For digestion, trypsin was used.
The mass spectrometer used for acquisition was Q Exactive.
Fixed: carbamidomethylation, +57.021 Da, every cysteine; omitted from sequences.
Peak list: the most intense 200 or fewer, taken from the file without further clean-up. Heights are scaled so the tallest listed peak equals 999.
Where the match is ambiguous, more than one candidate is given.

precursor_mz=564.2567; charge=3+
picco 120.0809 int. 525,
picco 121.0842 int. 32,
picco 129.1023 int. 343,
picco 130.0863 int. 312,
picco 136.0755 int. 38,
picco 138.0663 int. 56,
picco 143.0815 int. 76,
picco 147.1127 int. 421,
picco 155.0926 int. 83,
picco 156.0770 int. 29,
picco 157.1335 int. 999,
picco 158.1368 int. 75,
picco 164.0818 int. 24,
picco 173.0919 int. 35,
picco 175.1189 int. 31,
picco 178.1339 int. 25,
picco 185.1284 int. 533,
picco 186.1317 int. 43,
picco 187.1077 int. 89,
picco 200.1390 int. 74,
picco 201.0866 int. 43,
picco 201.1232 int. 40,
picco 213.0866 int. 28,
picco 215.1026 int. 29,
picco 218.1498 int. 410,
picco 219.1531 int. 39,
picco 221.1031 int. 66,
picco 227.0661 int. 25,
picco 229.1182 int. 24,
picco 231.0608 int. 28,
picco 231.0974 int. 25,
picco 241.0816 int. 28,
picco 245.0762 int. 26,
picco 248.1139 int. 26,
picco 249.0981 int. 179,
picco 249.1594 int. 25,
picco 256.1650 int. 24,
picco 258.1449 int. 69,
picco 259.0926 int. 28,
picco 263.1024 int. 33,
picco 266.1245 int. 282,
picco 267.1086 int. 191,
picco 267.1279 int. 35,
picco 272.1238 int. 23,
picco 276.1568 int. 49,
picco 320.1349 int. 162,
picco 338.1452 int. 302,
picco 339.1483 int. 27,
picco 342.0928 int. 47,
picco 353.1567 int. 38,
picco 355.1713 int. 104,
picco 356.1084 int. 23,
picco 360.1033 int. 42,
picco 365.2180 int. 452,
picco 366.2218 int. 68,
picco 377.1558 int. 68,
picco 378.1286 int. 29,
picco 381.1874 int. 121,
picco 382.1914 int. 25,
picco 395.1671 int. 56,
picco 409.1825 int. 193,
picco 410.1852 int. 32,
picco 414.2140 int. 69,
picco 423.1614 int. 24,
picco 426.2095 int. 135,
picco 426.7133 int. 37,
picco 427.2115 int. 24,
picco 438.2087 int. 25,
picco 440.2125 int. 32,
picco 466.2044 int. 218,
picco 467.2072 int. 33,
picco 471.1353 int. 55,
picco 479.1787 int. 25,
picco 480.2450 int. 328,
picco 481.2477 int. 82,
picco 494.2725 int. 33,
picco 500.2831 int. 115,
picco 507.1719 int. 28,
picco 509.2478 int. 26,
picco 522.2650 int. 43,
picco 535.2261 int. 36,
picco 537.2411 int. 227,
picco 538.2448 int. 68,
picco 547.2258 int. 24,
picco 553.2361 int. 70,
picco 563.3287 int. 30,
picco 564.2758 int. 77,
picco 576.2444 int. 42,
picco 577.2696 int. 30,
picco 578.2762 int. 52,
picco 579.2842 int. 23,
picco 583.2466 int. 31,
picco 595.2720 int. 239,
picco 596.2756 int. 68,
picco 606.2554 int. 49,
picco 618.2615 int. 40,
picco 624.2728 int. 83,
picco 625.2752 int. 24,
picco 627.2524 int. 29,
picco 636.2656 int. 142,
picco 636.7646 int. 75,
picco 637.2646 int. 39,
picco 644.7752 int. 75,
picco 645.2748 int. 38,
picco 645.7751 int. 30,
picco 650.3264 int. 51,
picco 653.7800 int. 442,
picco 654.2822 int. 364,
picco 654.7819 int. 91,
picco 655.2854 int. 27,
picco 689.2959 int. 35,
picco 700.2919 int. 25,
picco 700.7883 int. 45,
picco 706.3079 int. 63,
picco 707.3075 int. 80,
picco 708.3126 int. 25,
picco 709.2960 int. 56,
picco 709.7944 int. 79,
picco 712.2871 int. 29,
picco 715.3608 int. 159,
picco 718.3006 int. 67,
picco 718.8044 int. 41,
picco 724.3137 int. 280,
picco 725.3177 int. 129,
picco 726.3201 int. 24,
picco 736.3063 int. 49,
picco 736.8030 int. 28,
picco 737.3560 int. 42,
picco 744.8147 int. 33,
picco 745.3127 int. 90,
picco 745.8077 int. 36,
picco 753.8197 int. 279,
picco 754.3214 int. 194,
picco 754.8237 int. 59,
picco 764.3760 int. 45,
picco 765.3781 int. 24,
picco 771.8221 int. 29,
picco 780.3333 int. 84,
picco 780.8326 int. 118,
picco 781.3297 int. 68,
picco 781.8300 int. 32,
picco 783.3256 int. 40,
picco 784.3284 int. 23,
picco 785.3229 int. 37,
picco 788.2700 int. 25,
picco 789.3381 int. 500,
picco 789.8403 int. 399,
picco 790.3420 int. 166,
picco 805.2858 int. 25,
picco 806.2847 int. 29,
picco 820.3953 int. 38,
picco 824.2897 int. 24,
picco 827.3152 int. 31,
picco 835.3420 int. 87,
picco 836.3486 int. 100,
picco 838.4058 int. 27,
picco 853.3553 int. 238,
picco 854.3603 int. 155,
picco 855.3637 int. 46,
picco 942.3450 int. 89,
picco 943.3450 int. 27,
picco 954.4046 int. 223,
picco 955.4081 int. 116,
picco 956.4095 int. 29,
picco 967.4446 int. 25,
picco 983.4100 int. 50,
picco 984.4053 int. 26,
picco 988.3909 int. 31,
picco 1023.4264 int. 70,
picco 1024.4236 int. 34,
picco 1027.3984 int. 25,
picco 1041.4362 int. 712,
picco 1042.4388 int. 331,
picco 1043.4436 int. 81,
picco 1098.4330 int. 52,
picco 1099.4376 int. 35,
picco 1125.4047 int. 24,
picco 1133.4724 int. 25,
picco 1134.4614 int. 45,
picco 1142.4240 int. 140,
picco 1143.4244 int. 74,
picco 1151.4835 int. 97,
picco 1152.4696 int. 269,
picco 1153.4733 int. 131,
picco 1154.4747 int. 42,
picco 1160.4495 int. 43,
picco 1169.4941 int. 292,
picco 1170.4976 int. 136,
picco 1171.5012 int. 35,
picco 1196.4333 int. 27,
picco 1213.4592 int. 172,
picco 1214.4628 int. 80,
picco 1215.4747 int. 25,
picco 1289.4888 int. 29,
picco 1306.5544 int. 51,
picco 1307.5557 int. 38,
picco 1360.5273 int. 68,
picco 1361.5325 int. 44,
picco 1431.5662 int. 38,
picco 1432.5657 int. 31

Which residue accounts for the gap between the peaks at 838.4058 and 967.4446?
Taking the difference yields 129.0388, in agreement with glutamate (E), residue mass 129.0426.

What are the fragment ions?
157.1335 (a2) | 1041.4362 (y9) | 185.1284 (b2) | 120.0809 (immonium F) | 789.3381 (y14++) | 365.2180 (y3) | 653.7800 (y11++) | 147.1127 (y1) | 218.1498 (y2) | 789.8403 (y14++ isotope) | 654.2822 (y11++ isotope) | 129.1023 (y1-H2O) | 1042.4388 (y9 isotope) | 480.2450 (y4) | 130.0863 (y1-NH3) | 338.1452 (int(AEH)) | 1169.4941 (y10) | 266.1245 (int(HQ)) | 724.3137 (y6) | 753.8197 (y13++) | 1152.4696 (y10-NH3) | 595.2720 (y5) | 853.3553 (y7) | 954.4046 (y8) | 466.2044 (int(AEHQ)) | 754.3214 (y13++ isotope) | 409.1825 (int(AAEH)) | 267.1086 (int(EH)) | 249.0981 (int(EH-H2O)) | 790.3420 (y14++ 2nd isotope) | 320.1349 (int(AEH-H2O)) | 854.3603 (y7 isotope) | 1170.4976 (y10 isotope) | 1153.4733 (y10-NH3 isotope) | 725.3177 (y6 isotope) | 780.8326 (y14-NH3++) | 955.4081 (y8 isotope) | 1151.4835 (y10-H2O) | 654.7819 (y11++ 2nd isotope) | 745.3127 (y13-NH3++) | 835.3420 (y7-H2O) | 780.3333 (y14-H2O++) | 481.2477 (y4 isotope) | 1043.4436 (y9 2nd isotope) | 709.7944 (y12-NH3++) | 143.0815 (int(AA)) | 158.1368 (a2 isotope) | 644.7752 (y11-H2O++) | 200.1390 (y2-H2O) | 1023.4264 (y9-H2O) | 366.2218 (y3 isotope) | 377.1558 (int(EHQ-H2O)) | 596.2756 (y5 isotope) | 781.3297 (y14-NH3++ isotope) | 718.3006 (y12++) | 706.3079 (y6-H2O) | 754.8237 (y13++ 2nd isotope) | 709.2960 (y12-H2O++) | 395.1671 (int(EHQ)) | 650.3264 (b6) | 1306.5544 (y11) | 606.2554 (b11++) | 342.0928 (int(EDD-H2O)) | 855.3637 (y7 2nd isotope) | 186.1317 (b2 isotope) | 201.0866 (int(AE)) | 522.2650 (b5) | 737.3560 (b7) | 360.1033 (int(EDD)) | 1154.4747 (y10-NH3 2nd isotope) | 576.2444 (y10-H2O++) | 718.8044 (y12++ isotope) | 201.1232 (y2-NH3) | 219.1531 (y2 isotope) | 1307.5557 (y11 isotope) | 645.2748 (y11-H2O++ isotope) | 353.1567 (int(HQS)) | 820.3953 (b8-H2O) | 745.8077 (y13-NH3++ isotope) | 173.0919 (int(AE-CO)) | 267.1279 (int(HQ) isotope) | 1171.5012 (y10 2nd isotope) | 1024.4236 (y9-H2O isotope) | 263.1024 (int(DF)) | 744.8147 (y13-H2O++) | 467.2072 (int(AEHQ) isotope) | 494.2725 (a5) | 410.1852 (int(AAEH) isotope) | 121.0842 (immonium F isotope) | 781.8300 (y14-NH3++ 2nd isotope) | 645.7751 (y11-H2O++ 2nd isotope) | 378.1286 (int(DDF)) | 956.4095 (y8 2nd isotope) | 507.1719 (int(EDDF)) | 241.0816 (int(EE-H2O)) | 231.0608 (int(DD)) | 213.0866 (int(TE-H2O)) | 259.0926 (int(EE)) | 339.1483 (int(AEH) isotope) | 838.4058 (b8) | 655.2854 (y11++ 3rd isotope) | 245.0762 (int(ED)) | 227.0661 (int(ED-H2O)) | 231.0974 (int(TE)) | 967.4446 (b9) | 726.3201 (y6 2nd isotope) | 256.1650 (b3) | 272.1238 (int(AAE))

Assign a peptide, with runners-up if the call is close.
LAAEHQSTEEDDFAK
Reliability: 0.99

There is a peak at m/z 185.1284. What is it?
m/z 185.1284: b2, the first 2 residues (LA), charge 1+.

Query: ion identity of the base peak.
m/z 157.1335 represents a2, namely the first 2 residues (LA), charge 1+, minus CO.